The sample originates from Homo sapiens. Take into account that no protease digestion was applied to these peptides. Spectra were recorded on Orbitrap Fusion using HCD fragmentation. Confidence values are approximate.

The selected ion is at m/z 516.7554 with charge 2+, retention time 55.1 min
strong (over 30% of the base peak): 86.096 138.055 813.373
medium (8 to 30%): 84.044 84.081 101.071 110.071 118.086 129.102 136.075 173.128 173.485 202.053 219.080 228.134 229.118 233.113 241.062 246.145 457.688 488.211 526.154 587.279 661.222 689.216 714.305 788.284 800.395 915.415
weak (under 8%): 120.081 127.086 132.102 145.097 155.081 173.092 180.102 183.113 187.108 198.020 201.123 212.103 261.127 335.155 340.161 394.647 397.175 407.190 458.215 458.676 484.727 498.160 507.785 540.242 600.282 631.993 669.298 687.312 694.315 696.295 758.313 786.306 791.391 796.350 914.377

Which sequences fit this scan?
1. LM[Oxidation]PNQSIDV: secure, 99%

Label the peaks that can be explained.
  118.09 y1
  233.11 y2
  261.13 b2
  600.28 b5
  687.31 b6
  800.40 b7
  915.42 b8
  669.30 b6-H2O
  84.04 imm Q-NH3
  86.10 imm L/I
  101.07 imm Q

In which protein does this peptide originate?
AP-2 complex subunit beta (AP2B1, P63010), residues 776 to 784.